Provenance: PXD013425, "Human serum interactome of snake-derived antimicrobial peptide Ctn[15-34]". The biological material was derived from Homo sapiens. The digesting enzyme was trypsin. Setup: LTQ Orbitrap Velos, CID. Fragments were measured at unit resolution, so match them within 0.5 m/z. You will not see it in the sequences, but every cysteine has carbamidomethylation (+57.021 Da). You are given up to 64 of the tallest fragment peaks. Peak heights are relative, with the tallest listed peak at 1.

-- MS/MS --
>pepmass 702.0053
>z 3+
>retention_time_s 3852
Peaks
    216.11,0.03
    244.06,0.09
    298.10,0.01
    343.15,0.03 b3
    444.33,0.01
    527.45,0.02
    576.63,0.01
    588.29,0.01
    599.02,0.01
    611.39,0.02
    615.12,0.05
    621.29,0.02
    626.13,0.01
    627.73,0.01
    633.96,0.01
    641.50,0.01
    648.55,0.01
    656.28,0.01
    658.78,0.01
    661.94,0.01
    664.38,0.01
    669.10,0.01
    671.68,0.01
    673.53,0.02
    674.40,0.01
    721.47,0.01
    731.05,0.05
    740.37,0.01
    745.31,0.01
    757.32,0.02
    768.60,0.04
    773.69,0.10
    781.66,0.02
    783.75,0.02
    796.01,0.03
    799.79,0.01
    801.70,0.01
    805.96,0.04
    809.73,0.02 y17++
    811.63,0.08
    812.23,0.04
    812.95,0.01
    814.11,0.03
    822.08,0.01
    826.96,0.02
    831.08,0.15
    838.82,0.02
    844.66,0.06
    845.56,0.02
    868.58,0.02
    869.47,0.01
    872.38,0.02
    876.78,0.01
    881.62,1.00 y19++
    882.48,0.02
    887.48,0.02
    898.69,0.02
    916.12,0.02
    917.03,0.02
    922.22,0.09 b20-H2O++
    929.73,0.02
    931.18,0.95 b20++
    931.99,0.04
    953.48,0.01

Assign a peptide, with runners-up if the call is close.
{"DRASGTQGASEDNSGGGGKKPK": "99%"}

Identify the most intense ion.
Ion y19++ is the peak at m/z 881.62: the last 19 residues (SGTQGASEDNSGGGGKKPK), charge 2+.

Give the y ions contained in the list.
y17 and y19.